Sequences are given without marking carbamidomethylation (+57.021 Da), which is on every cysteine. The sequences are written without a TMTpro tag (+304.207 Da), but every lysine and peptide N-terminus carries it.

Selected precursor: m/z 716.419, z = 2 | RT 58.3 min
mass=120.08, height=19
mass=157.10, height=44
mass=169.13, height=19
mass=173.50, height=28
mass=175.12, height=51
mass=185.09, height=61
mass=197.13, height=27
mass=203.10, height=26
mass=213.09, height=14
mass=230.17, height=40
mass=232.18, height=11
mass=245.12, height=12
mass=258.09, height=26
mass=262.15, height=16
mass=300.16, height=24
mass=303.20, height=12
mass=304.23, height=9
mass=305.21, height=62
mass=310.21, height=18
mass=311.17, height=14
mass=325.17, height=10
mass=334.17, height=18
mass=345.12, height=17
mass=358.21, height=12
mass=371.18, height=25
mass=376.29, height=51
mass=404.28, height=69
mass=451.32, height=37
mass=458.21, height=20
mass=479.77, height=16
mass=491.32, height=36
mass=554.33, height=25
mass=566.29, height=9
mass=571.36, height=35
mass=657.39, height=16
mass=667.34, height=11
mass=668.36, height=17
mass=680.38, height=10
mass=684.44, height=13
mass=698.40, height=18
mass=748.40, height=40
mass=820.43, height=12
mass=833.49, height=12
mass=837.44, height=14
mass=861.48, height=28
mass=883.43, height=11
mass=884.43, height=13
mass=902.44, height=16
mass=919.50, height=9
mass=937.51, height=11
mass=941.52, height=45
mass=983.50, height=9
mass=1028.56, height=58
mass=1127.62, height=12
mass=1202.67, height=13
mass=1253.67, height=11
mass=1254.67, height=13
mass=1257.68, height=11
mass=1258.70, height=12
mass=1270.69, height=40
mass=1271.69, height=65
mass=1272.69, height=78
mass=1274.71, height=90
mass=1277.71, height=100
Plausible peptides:
- VSPCLPVLSR	confident, 99%
Elemental formula: C57[13C]7H111N15[15N]2O17S | Calculated monoisotopic mass: 1430.8240 Da | Explained intensity: 38% | Cleavages seen: 6 of 9 | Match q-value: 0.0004 | Measured neutral mass: 1430.823 Da | Stretches of unproven order: P3-C4, P6-L8
Fragment matches: 175.12: y1, 245.12: y2-NH3, 262.15: y2, 305.21: whole tag, 310.21: internal-LPV, 345.12: internal-SPC, 358.21: y3-NH3, 371.18: internal-PCL, 376.29: a1, 404.28: b1, 458.21: internal-SPCL, 491.32: b2, 554.33: y5-NH3, 571.36: y5, 680.38: internal-PCLPVL, 684.44: y6, 748.40: b4, 833.49: a5, 861.48: b5, 941.52: y8, 1028.56: y9

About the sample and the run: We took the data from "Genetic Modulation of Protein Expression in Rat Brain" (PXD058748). This one is from Rattus norvegicus. Experimental condition: material: whole brain. enzyme=trypsin. Fragmentation: HCD; instrument: Orbitrap Fusion.